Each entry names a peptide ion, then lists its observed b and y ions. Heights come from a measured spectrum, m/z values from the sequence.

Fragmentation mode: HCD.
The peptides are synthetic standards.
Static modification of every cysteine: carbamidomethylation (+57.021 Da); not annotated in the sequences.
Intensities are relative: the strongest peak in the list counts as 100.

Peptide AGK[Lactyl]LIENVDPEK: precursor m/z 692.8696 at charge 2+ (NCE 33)
Mz:129.066 h:6 id:b2
Mz:147.113 h:30 id:y1
Mz:276.155 h:5 id:y2
Mz:329.182 h:100 id:b3
Mz:373.208 h:68 id:y3
Mz:442.266 h:15 id:b4
Mz:472.240 h:2 id:y8^2
Mz:488.235 h:12 id:y4
Mz:555.350 h:2 id:b5
Mz:587.304 h:4 id:y5
Mz:701.346 h:8 id:y6
Mz:830.389 h:11 id:y7
Mz:943.473 h:15 id:y8
Mz:1056.557 h:7 id:y9

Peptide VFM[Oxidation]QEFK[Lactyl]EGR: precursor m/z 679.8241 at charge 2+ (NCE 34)
Mz:175.119 h:23 id:y1
Mz:232.140 h:31 id:y2
Mz:247.144 h:23 id:b2
Mz:361.183 h:25 id:y3
Mz:394.180 h:14 id:b3
Mz:522.238 h:4 id:b4
Mz:556.756 h:6 id:y8^2
Mz:561.299 h:33 id:y4
Mz:708.367 h:66 id:y5
Mz:837.410 h:68 id:y6
Mz:965.469 h:100 id:y7
Mz:1112.504 h:30 id:y8
Mz:1259.573 h:6 id:y9

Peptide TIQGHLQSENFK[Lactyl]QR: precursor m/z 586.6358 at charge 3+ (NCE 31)
Mz:175.119 h:74 id:y1
Mz:215.139 h:47 id:b2
Mz:252.150 h:4 id:y3^2
Mz:303.178 h:19 id:y2
Mz:325.685 h:4 id:y4^2
Mz:382.706 h:1 id:y5^2
Mz:400.219 h:3 id:b4
Mz:433.230 h:1 id:b8^2
Mz:447.227 h:4 id:y6^2
Mz:503.294 h:28 id:y3
Mz:537.278 h:10 id:b5
Mz:554.773 h:3 id:y8^2
Mz:611.315 h:2 id:y9^2
Mz:650.362 h:38 id:y4
Mz:679.844 h:35 id:y10^2
Mz:708.355 h:6 id:y11^2
Mz:764.405 h:100 id:y5
Mz:772.384 h:31 id:y12^2
Mz:778.421 h:7 id:b7
Mz:792.394 h:1 id:b13^2
Mz:828.926 h:3 id:y13^2
Mz:865.453 h:1 id:b8
Mz:893.448 h:8 id:y6
Mz:980.480 h:37 id:y7
Mz:994.495 h:4 id:b9
Mz:1108.538 h:33 id:y8
Mz:1221.622 h:18 id:y9
Mz:1358.681 h:1 id:y10
Mz:1415.703 h:1 id:y11

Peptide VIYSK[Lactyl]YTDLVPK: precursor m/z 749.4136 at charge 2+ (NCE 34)
Mz:147.113 h:22 id:y1
Mz:213.160 h:47 id:b2
Mz:244.166 h:100 id:y2
Mz:343.234 h:12 id:y3
Mz:376.223 h:6 id:b3
Mz:456.318 h:7 id:y4
Mz:518.290 h:3 id:y8^2
Mz:561.806 h:2 id:y9^2
Mz:571.345 h:6 id:y5
Mz:672.393 h:11 id:y6
Mz:835.456 h:19 id:y7
Mz:1035.572 h:11 id:y8
Mz:1042.509 h:6 id:b8
Mz:1122.604 h:18 id:y9
Mz:1285.667 h:18 id:y10

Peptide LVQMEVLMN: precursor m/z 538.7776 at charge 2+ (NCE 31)
Mz:133.061 h:100 id:y1
Mz:213.160 h:22 id:b2
Mz:264.101 h:34 id:y2
Mz:341.218 h:22 id:b3
Mz:377.185 h:4 id:y3
Mz:472.259 h:4 id:b4
Mz:476.254 h:3 id:y4
Mz:601.301 h:20 id:b5
Mz:605.296 h:1 id:y5
Mz:700.370 h:21 id:b6
Mz:736.337 h:1 id:y6
Mz:813.454 h:2 id:b7
Mz:864.395 h:1 id:y7
Mz:944.494 h:8 id:b8

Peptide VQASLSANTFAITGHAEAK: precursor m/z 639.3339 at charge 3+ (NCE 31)
Mz:147.113 h:42 id:y1
Mz:218.150 h:15 id:y2
Mz:228.134 h:100 id:b2
Mz:278.148 h:1 id:y5^2
Mz:299.171 h:19 id:b3
Mz:306.659 h:1 id:y6^2
Mz:347.193 h:7 id:y3
Mz:357.182 h:9 id:y7^2
Mz:386.203 h:13 id:b4
Mz:413.725 h:5 id:y8^2
Mz:418.230 h:10 id:y4
Mz:449.243 h:1 id:y9^2
Mz:499.287 h:3 id:b5
Mz:522.777 h:1 id:y10^2
Mz:555.289 h:13 id:y5
Mz:573.301 h:10 id:y11^2
Mz:586.320 h:2 id:b6
Mz:612.310 h:18 id:y6
Mz:630.323 h:13 id:y12^2
Mz:657.357 h:3 id:b7
Mz:665.841 h:6 id:y13^2
Mz:709.357 h:2 id:y14^2
Mz:713.358 h:47 id:y7
Mz:749.886 h:1 id:b15^2
Mz:765.899 h:6 id:y15^2
Mz:809.415 h:8 id:y16^2
Mz:826.442 h:25 id:y8
Mz:844.934 h:12 id:y17^2
Mz:872.447 h:4 id:b9
Mz:897.479 h:44 id:y9
Mz:1044.547 h:25 id:y10
Mz:1145.595 h:5 id:y11
Mz:1259.638 h:16 id:y12
Mz:1330.675 h:4 id:y13
Mz:1417.707 h:6 id:y14
Mz:1498.765 h:1 id:b15
Mz:1530.791 h:1 id:y15

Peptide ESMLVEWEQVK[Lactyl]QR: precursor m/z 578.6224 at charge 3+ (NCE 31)
Mz:175.119 h:100 id:y1
Mz:217.082 h:4 id:b2
Mz:252.150 h:8 id:y3^2
Mz:301.685 h:2 id:y4^2
Mz:303.178 h:18 id:y2
Mz:348.122 h:7 id:b3
Mz:430.235 h:6 id:y6^2
Mz:461.206 h:9 id:b4
Mz:503.294 h:40 id:y3
Mz:602.362 h:57 id:y4
Mz:689.317 h:4 id:b6
Mz:730.421 h:68 id:y5
Mz:780.374 h:3 id:b12^2
Mz:859.463 h:18 id:y6
Mz:1004.439 h:4 id:b8
Mz:1045.542 h:5 id:y7
Mz:1174.585 h:11 id:y8

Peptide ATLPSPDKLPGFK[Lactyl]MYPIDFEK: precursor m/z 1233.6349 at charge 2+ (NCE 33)
Mz:147.113 h:60 id:y1
Mz:173.092 h:25 id:b2
Mz:276.155 h:66 id:y2
Mz:423.224 h:44 id:y3
Mz:538.251 h:36 id:y4
Mz:748.388 h:100 id:y6
Mz:911.451 h:31 id:y7
Mz:923.520 h:26 id:b9
Mz:1543.750 h:38 id:y12